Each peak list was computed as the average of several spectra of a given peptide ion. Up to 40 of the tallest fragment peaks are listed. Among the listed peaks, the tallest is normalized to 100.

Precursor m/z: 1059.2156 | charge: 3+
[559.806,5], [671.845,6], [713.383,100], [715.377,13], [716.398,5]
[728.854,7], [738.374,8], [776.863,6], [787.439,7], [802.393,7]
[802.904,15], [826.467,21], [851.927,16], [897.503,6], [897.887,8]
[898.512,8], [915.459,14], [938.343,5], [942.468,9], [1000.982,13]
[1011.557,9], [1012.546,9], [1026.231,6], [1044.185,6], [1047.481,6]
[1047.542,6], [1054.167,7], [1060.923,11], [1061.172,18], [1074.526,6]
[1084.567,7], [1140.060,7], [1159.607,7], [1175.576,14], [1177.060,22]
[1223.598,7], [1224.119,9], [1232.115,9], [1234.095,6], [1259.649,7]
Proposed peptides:
  VTVFQQPHYLQNFVQSTFNALPVDQVR (90%)
Theoretical neutral mass: 3174.6251 Da
From protein: Phosphoglucomutase, cytoplasmic 1 (P93804)
Taxon: Zea mays
Stretches of unproven order: V1-Q15, T17-F18, P22-R27
Peak annotations:
713.383 y_6
728.854 y_13-H2O²⁺
826.467 y_7
851.927 y_15-H2O²⁺
897.503 y_8
915.459 b_15²⁺
1000.982 b_17-NH3²⁺
1011.557 y_9
1012.546 y_9 M+1
1074.526 b_18-NH3²⁺
1140.060 b_19²⁺
1175.576 b_20²⁺
1223.598 b_21-NH3²⁺
1224.119 b_21-NH3²⁺ M+1
1232.115 b_21²⁺
1259.649 y_11

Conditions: Sampled organism(s): Zea mays. Precursors were fragmented using CID.